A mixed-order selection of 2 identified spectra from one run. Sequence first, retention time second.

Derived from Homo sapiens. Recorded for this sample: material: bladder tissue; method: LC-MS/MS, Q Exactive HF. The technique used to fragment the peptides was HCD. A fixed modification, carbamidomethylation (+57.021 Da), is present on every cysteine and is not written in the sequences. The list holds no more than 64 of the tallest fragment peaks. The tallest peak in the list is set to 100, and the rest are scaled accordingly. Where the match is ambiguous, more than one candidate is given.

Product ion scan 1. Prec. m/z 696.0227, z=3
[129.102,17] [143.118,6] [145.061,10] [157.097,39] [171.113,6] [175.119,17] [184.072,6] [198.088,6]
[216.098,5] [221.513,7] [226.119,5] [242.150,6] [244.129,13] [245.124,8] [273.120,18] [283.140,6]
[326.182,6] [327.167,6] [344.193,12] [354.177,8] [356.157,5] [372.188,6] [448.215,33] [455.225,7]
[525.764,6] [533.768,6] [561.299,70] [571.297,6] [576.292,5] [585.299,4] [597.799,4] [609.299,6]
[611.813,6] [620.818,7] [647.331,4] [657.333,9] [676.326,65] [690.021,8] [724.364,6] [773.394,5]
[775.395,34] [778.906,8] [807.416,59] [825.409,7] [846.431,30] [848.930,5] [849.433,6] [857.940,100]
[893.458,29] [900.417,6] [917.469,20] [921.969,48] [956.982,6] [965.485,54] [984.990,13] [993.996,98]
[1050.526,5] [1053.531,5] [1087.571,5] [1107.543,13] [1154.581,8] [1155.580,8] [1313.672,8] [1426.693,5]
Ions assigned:
- y1 +R, 175.119
- y4 +GSE, 448.215
- y5 +I, 561.299
- y6 +D, 676.326
- y7 +V, 775.395
- y8 +A, 846.431
- y9 +A, 917.469
- y11 +GL, 1087.571
- y13 +PE, 1313.672
- y13^2+, 657.333
- y15^2+ +SR, 778.906
- y16^2+ +G, 807.416
- y17^2+ +T, 857.940
- y18^2+ +A, 893.458
- y19^2+ +G, 921.969
- y20^2+ +S, 965.485
- y21^2+ +G, 993.996
- b2 +VG, 157.097
- b3 +S, 244.129
- b5 +GA, 372.188
- b9, 773.394
- b13^2+, 585.299
- b14^2+ +A, 620.818
- y4-17^2+, 216.098
- y17-18^2+, 848.930
- y17-17^2+, 849.433
- y21-18^2+, 984.990
- b3-18, 226.119
- b4-18, 283.140
- b5-18, 354.177
- b6-18, 455.225
- b13-18^2+, 576.292
- b14-18^2+, 611.813
- b15-18^2+, 647.331
- a2, 129.102
- a5, 344.193
- p-18^3+, 690.021
- GL-28 internal, 143.118
- GS internal, 145.061
- GL internal, 171.113
- GLA internal, 242.150
- GSGA internal, 273.120
Leading candidate: VGSGATGSRPEGLAAVDIGSER
Match confidence: 0.99
Eluted at 48.4 min

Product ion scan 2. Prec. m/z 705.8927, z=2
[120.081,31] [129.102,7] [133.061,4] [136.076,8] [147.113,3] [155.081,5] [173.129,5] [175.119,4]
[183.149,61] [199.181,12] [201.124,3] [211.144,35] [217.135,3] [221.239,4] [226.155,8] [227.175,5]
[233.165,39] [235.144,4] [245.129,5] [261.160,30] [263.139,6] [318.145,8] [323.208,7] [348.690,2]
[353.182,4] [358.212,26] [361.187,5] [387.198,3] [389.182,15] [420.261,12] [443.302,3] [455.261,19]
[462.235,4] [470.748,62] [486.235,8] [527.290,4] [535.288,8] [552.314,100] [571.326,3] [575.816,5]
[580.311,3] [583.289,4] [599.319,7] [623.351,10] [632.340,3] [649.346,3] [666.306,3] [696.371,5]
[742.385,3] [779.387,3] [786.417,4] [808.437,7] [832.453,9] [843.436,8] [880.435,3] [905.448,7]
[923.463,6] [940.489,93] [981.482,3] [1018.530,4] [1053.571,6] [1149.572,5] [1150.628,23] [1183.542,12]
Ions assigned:
- y1 +N, 133.061
- y4 +PPK, 455.261
- y5 +P, 552.314
- y6 +A, 623.351
- y7 +Y, 786.417
- y8 +G, 843.436
- y9 +P, 940.489
- y9^2+, 470.748
- y10^2+ +L, 527.290
- y11^2+ +P, 575.816
- y12^2+ +F, 649.346
- b2 +LF, 261.160
- b3 +P, 358.212
- b10, 1053.571
- b11 +P, 1150.628
- y5-17, 535.288
- y9-17, 923.463
- y9-17^2+, 462.235
- a2, 233.165
- PG internal, 155.081
- PL-28 internal, 183.149
- PL internal, 211.144
- FP-28 internal, 217.135
- PK internal, 226.155
- FP internal, 245.129
- PGY internal, 318.145
- PPK internal, 323.208
- PGYA internal, 389.182
- PPPK internal, 420.261
- PGYAP internal, 486.235
- PGYAPP internal, 583.289
- PLPGYA internal, 599.319
- F immonium, 120.081
- Y immonium, 136.076
Leading candidate: LFPLPGYAPPPKN
Match confidence: 0.99
Eluted at 67.9 min